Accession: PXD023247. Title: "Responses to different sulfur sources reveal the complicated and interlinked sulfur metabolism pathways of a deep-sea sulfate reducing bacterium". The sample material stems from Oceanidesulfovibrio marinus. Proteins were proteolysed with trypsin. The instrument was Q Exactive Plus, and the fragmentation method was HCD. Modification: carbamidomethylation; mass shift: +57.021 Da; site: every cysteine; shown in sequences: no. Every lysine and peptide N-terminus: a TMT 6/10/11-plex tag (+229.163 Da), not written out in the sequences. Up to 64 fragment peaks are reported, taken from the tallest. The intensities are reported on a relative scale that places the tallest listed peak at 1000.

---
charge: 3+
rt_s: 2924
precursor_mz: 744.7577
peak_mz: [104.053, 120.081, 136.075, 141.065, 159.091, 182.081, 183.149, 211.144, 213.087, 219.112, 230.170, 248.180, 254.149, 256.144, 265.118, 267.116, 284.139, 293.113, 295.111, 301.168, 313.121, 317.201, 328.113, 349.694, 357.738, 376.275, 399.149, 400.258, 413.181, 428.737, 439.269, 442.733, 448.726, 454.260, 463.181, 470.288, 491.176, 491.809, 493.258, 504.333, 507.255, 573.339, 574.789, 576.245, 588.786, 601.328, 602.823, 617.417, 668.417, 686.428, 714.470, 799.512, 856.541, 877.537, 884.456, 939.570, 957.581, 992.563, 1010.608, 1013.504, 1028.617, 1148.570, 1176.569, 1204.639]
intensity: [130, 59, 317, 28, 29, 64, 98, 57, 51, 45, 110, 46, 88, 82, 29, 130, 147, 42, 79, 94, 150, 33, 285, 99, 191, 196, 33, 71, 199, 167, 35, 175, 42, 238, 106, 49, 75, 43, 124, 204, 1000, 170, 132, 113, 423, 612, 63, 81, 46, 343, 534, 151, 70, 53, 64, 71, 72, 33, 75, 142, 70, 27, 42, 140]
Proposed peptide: ELTIIGTAPDDYPLQK [99%]
Calculated monoisotopic mass: 2231.2455 Da
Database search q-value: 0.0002
Measured neutral mass: 2231.251 Da
Residues the ladder does not order: E1-T3, P9-D10
Annotated peaks: 136.075 Y immonium, 230.170 cleaved tag, 328.113 internal PDD, 357.738 y4^2, 376.275 y1, 399.149 internal APDD, 439.269 y5^2, 491.176 internal PDDY, 504.333 y2, 573.339 b3, 602.823 y8^2, 617.417 y3, 668.417 b4-H2O, 686.428 b4, 714.470 y4, 799.512 b5, 856.541 b6, 877.537 y5, 939.570 b7-H2O, 957.581 b7, 992.563 y6, 1010.608 b8-H2O, 1028.617 b8, 1204.639 y8